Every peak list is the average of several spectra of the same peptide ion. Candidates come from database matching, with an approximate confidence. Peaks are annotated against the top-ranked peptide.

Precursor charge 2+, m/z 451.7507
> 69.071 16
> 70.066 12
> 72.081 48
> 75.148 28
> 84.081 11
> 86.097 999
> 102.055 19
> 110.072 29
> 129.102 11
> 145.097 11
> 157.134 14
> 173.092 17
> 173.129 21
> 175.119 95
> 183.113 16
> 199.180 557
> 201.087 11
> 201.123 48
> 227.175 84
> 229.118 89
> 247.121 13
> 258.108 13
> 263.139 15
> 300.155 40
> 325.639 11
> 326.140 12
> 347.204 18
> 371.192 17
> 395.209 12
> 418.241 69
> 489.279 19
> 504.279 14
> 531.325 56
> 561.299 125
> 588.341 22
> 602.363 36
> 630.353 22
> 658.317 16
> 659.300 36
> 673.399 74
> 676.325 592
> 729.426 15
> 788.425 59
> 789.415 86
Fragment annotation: {"y1": 175.12, "y4": 504.28, "y5": 561.30, "y6": 676.33, "y7": 789.42, "y7 2+": 395.21, "b2": 227.18, "y6-H2O": 658.32, "y6-NH3": 659.30, "a2": 199.18, "SI-CO internal": 173.13, "SI-H2O internal": 183.11, "SI internal": 201.12, "IN(+0.98) internal": 229.12, "imm L/I": 86.10, "imm E": 102.06}
Hits:
- LIN(+0.98)GSIER [99%]
Mods: deamidation on N3
Elemental formula: C38H67N11O14
Calculated mass: 901.4869 Da
Protein's organism: Escherichia coli
Order taken from the database: S5-E7

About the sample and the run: Source organism: Escherichia coli. Fragmentation | HCD.